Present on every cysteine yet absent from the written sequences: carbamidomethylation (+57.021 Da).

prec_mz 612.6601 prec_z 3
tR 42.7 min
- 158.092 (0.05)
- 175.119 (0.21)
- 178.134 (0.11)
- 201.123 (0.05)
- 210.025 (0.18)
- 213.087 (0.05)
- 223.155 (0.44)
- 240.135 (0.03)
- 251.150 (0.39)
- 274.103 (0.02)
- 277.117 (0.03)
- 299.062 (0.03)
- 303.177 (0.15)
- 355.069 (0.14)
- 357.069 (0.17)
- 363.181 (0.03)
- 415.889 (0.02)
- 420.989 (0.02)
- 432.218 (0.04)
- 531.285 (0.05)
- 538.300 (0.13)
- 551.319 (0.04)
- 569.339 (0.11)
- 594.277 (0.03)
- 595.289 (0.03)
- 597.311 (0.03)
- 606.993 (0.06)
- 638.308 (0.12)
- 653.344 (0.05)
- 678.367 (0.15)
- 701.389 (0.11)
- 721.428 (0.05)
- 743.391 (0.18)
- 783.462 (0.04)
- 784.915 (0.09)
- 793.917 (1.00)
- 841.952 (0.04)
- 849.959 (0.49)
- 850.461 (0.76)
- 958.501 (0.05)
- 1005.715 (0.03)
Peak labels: 175.119 -> y1 | 303.177 -> y3 | 432.218 -> y4 | 531.285 -> y5 | 701.389 -> y7 | 958.501 -> y9 | 678.367 -> y12++ | 849.959 -> y15++ | 251.150 -> b2 | 653.344 -> b11++ | 158.092 -> y1-NH3 | 784.915 -> y14-NH3++ | 793.917 -> b14-H2O++ | 223.155 -> a2 | 606.993 -> p-NH3+++ | 850.461 -> y15++ iso1
Sequence: HLTEQLRQEGIVEAGR (near certain)
Mods: none
Chemical formula: C77H130N26O26
Calculated monoisotopic mass: 1834.9650 Da
Precursor mass error: -3.5 ppm
Explained intensity: 70%
Bond coverage: 9 of 15
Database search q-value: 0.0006
Measured neutral mass: 1834.958 Da

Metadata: Sample: Salmo salar. Sample details: material: blood plasma. Enzyme: trypsin. MS instrument: Q Exactive.